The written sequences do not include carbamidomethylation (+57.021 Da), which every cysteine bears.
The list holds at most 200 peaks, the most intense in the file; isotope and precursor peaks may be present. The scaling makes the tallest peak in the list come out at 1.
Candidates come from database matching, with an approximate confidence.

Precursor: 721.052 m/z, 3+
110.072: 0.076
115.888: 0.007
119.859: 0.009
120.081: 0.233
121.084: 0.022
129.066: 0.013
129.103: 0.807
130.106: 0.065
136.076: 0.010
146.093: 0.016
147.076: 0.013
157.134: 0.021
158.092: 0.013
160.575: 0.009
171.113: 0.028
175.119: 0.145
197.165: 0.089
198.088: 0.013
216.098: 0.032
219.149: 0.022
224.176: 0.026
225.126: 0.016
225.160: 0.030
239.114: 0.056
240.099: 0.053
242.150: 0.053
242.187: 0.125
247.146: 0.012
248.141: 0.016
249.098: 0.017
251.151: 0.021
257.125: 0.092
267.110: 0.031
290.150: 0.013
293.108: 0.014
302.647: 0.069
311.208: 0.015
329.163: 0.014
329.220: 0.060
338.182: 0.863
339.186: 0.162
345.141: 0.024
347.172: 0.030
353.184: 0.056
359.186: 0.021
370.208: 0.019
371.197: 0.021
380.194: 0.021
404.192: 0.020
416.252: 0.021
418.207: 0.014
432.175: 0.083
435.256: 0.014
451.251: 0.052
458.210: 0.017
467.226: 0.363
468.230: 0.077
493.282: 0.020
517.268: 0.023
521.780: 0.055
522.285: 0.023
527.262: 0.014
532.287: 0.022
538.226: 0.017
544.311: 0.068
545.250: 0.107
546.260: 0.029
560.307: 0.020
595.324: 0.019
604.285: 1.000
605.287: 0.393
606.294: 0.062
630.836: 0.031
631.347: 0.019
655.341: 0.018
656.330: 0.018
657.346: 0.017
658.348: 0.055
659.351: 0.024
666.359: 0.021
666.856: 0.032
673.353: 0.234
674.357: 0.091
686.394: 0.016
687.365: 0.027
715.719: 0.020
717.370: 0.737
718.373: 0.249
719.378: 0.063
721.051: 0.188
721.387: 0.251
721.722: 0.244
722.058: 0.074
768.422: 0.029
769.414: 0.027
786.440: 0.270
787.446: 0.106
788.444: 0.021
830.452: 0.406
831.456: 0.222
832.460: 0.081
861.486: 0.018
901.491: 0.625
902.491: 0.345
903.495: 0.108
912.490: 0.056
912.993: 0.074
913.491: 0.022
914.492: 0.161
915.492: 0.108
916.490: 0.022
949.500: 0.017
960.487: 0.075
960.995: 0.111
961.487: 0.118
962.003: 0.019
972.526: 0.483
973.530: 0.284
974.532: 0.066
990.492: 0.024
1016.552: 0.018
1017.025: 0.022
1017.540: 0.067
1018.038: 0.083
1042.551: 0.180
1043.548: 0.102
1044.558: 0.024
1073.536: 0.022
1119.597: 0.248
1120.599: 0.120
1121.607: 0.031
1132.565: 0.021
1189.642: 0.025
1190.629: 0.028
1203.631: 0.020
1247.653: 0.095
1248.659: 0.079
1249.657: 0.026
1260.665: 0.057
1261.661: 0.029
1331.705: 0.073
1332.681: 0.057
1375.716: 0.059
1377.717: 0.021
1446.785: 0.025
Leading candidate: KLSSQEIQQFAALLHEYR, 99%
PTMs: none | Monoisotopic mass: 2160.1328 Da | Matched intensity: 84% | From protein: Cerebral cavernous malformations 2 protein (CCM2, Q9BSQ5) | Protein's organism: Homo sapiens | Precursor neutral mass: 2160.134 Da
Fragment assignments:
* 604.285 = y4
* 338.182 = y2
* 717.370 = y5
* 901.491 = y7
* 972.526 = y8
* 830.452 = y6
* 605.287 = y4 13C
* 467.226 = y3
* 902.491 = y7 13C
* 973.530 = y8 13C
* 786.440 = b7
* 721.387 = prec+++ 13C
* 718.373 = y5 13C
* 1119.597 = y9
* 721.722 = prec+++ 13C2
* 673.353 = b6
* 120.081 = immonium F
* 831.456 = y6 13C
* 721.051 = prec+++
* 1042.551 = b9
* 339.186 = y2 13C
* 914.492 = b8
* 175.119 = y1
* 242.187 = b2
* 1120.599 = y9 13C
* 960.995 = y16++ 13C
* 915.492 = b8 13C
* 903.495 = y7 13C2
* 787.446 = b7 13C
* 1043.548 = b9 13C
* 1247.653 = y10
* 257.125 = QQ internal
* 674.357 = b6 13C
* 432.175 = SSQE internal
* 832.460 = y6 13C2
* 1248.659 = y10 13C
* 468.230 = y3 13C
* 110.072 = immonium H
* 960.487 = y16++
* 912.993 = b16++ 13C
* 722.058 = prec+++ 13C3
* 1331.705 = b12
* 302.647 = y4++
* 544.311 = b5
* 974.532 = y8 13C2
* 719.378 = y5 13C2
* 606.294 = y4 13C2
* 329.220 = b3
* 1375.716 = y11
* 1260.665 = b11
* 912.490 = b16++
* 239.114 = HE-CO internal
* 521.780 = b9++
* 242.150 = IQ internal
* 451.251 = y7++
* 216.098 = SQ internal
* 666.856 = b12++ 13C
* 267.110 = HE internal
* 1121.607 = y9 13C2
* 630.836 = b11++
* 225.160 = b2-NH3
* 347.172 = QFA internal
* 1261.661 = b11 13C
* 768.422 = b7-H2O
* 769.414 = b7-NH3
* 1249.657 = y10 13C2
* 224.176 = b2-H2O
* 345.141 = SQE internal
* 1044.558 = b9 13C2
* 522.285 = b9++ 13C
* 1017.025 = y17++
* 121.084 = immonium F 13C
* 913.491 = b16++ 13C2
* 916.490 = b8 13C2
* 359.186 = y5++
* 666.359 = b12++
* 380.194 = LHE internal
* 788.444 = b7 13C2
* 251.151 = LH internal
* 416.252 = b4
* 404.192 = QQF internal
* 560.307 = y9++
* 595.324 = b10++
* 370.208 = IQQ internal
* 655.341 = b6-H2O
* 656.330 = b6-NH3
* 249.098 = HE-H2O internal
* 657.346 = b12-H2O++
* 311.208 = b3-H2O
* 418.207 = QFAA internal
* 198.088 = SQ-H2O internal
* 158.092 = y1-NH3
* 290.150 = FAA internal
* 136.076 = immonium Y

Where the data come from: Organism(s): Homo sapiens. Fragmentation type: HCD.